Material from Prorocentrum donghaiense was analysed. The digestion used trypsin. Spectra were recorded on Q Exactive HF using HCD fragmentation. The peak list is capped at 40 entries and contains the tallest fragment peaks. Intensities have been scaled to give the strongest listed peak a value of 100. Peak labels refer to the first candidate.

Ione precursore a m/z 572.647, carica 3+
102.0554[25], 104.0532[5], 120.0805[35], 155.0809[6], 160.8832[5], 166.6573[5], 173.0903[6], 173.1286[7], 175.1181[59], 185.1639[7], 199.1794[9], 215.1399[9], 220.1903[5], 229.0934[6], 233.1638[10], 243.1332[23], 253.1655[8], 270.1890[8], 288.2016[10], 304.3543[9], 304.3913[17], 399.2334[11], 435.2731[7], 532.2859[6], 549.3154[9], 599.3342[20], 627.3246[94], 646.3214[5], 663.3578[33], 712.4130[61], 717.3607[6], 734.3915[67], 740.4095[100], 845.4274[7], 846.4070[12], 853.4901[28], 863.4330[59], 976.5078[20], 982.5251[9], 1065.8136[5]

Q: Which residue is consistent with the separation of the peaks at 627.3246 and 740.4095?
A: Subtraction gives 113.0849, which matches the residue mass of leucine or isoleucine (L/I) (113.0841).

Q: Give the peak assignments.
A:
mz,ion
175.1181,y1
288.2016,y2
435.2731,y3
549.3154,y4
663.3578,y5
734.3915,y6
863.4330,y7
976.5078,y8
270.1890,b2
399.2334,b3
627.3246,b5
740.4095,b6
853.4901,b7
982.5251,b8
532.2859,y4-NH3
646.3214,y5-NH3
717.3607,y6-NH3
845.4274,y7-H2O
846.4070,y7-NH3
253.1655,b2-NH3
599.3342,a5
712.4130,a6
215.1399,int. LE-CO
229.0934,int. NN
243.1332,int. LE
102.0554,imm. E
104.0532,imm. M
120.0805,imm. F

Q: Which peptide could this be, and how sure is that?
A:
#1 IREPMILEANNFLR (prob. 99%)

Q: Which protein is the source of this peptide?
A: Protein kinase domain-containing protein (PCOR1329_LOCUS45519, A0ABN9U7B0, Prorocentrum cordatum), residues 1209 to 1222 (not unique: other genes encoding it, 2).

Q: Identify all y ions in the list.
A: y1, y2, y3, y4, y5, y6, y7 and y8.

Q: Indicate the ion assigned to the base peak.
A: The peak at m/z 740.4095 is b6: the first 6 residues (IREPMI), charge 1+.

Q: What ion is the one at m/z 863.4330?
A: m/z 863.4330 represents y7, namely the last 7 residues (EANNFLR), charge 1+.